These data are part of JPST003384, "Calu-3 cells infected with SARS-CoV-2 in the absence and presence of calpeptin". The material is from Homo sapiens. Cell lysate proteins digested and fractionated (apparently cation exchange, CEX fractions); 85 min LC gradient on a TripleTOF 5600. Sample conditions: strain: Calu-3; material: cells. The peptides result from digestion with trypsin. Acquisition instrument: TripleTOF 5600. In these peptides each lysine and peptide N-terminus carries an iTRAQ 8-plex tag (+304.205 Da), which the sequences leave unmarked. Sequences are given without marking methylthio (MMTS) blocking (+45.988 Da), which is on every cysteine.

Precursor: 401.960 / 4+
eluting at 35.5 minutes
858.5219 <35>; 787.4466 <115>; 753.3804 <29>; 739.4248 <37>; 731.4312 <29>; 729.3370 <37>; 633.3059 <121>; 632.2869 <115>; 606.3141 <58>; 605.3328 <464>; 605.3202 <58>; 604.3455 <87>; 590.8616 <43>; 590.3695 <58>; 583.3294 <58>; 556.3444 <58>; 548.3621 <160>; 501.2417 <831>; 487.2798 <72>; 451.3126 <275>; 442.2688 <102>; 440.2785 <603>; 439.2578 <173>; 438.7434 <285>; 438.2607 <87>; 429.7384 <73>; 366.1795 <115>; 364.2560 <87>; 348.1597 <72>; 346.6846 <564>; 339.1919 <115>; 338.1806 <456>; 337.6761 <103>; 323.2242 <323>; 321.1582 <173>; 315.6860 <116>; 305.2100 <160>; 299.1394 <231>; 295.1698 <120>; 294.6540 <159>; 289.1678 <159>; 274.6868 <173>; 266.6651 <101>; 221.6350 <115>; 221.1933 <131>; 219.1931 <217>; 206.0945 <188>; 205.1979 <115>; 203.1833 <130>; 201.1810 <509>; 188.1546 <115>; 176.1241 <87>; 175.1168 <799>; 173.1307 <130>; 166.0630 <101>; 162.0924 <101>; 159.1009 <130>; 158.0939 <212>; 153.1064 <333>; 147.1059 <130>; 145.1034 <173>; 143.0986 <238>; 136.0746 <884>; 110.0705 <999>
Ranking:
#1 YHSLAPMYYR | 99%
Mods: only the fixed ones
Molecular formula: C68[13C]7H109N18[15N]O18S
Theoretical neutral mass: 1603.8124 Da
Matched intensity: 53%
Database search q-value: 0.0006
Order taken from the database: Y1-H2, L4-A5
Peaks accounted for: Imm-H (110.0705); Imm-Y (136.0746); y1-NH3 (158.0939); y1 (175.1168); whole tag (305.2100); y2-NH3 (321.1582); b3-H2O^2+ (337.6761); y2 (338.1806); b3^2+ (346.6846); b5-H2O^2+ (429.7384); b5^2+ (438.7434); a1 (440.2785); b6^2+ (487.2798); y3 (501.2417); b2 (605.3328); y4 (632.2869); y5 (729.3370); b4-H2O (787.4466)